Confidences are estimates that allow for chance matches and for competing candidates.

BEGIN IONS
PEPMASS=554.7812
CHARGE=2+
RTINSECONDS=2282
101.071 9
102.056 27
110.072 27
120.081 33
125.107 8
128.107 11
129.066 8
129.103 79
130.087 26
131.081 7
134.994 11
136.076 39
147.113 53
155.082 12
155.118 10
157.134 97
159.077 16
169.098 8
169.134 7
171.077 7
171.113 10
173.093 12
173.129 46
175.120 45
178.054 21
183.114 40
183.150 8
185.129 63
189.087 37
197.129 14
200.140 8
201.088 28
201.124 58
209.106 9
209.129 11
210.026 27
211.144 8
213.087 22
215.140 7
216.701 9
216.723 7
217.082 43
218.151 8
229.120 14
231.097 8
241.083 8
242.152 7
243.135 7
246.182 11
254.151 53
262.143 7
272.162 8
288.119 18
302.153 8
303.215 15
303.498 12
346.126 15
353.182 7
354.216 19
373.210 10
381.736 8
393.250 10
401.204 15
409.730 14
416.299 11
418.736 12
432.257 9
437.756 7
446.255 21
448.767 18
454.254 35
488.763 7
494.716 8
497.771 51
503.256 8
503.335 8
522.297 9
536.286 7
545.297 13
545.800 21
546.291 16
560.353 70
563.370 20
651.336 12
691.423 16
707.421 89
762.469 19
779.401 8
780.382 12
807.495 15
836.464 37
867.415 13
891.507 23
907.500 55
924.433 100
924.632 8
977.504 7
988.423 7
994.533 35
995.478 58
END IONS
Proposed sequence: LAGSEEEFVK
Probability: 99%
Calculated monoisotopic mass: 1107.5448 Da | Share of listed intensity explained: 29% | Bonds covered: 9 of 9 | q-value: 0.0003 | Protein match: serine-type D-Ala-D-Ala carboxypeptidase (KB449_10620, A0ABT6TF94) | Position in protein: 127-136 | Measured neutral mass: 1107.548 Da | Order taken from the database: none
Interpreted peaks: {"102.056": "immonium E", "120.081": "immonium F", "129.103": "y1-H2O", "130.087": "y1-NH3", "147.113": "y1", "157.134": "a2", "185.129": "b2", "242.152": "b3", "246.182": "y2", "346.126": "int(SEE)", "393.250": "y3", "522.297": "y4", "651.336": "y5", "780.382": "y6", "867.415": "y7", "924.433": "y8", "995.478": "y9"}

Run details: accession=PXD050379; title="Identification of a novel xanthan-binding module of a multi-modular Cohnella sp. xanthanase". The sample was obtained from Cohnella sp. The sample: strain: 56 VKM B-36720; genome: JAZDQE000000000; material: culture supernatant (secretome); extract: in-gel tryptic digest. Protein cleavage by trypsin. Fragmentation was carried out by HCD, with Q Exactive HF as the instrument.